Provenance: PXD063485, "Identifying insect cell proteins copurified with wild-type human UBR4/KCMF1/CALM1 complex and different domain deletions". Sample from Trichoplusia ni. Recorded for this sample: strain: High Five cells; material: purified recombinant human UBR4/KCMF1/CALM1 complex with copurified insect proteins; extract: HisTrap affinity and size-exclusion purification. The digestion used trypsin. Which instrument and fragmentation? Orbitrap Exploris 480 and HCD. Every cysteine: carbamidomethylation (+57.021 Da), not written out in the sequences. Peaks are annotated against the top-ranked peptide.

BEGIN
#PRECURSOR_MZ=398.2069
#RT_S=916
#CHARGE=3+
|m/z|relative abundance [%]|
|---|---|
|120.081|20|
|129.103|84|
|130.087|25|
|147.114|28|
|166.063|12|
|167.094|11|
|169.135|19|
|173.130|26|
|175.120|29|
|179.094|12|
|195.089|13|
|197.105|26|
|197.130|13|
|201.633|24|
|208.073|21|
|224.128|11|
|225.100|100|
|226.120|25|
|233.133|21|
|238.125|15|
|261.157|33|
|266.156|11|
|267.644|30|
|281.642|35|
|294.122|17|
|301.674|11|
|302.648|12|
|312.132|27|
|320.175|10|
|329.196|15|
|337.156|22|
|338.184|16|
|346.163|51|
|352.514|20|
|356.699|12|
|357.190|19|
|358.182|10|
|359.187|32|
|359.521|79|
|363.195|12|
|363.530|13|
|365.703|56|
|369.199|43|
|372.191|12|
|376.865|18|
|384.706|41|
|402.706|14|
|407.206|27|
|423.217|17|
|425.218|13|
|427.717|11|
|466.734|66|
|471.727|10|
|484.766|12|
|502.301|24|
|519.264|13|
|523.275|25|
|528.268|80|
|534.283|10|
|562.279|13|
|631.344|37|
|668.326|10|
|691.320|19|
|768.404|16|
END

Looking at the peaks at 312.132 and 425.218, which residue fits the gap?
Difference 113.086, in line with leucine or isoleucine (L/I) (residue mass 113.084).

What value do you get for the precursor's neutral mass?
Subtract 1.00728 from the m/z and multiply the result by 3: 1191.599 Da.

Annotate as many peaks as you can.
y(1) +K 147.114, y(2) +N 261.157, y(4) +LQ 502.301, y(5) +E 631.344, y(6) +H 768.404, y(6) 2+ 384.706, y(8) 2+ +SI 484.766, y(9) 3+ +H 369.199, b(2) +SH 225.100, b(3) +S 312.132, b(4) +I 425.218, b(5) +H 562.279, b(5) 2+ 281.642, b(6) +E 691.320, b(6) 2+ 346.163, b(7) 2+ +L 402.706, b(8) 2+ +Q 466.734, y(1)-H2O 129.103, y(1)-NH3 130.087, y(3)-NH3 372.191, b(3)-H2O 294.122, b(4)-H2O 407.206, b(6)-H2O 2+ 337.156, a(2) 197.105, a(5) 534.283, int(HSI-H2O) 320.175, int(HSI) 338.184

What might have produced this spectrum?
SHSIHELQNK [very high, 99%]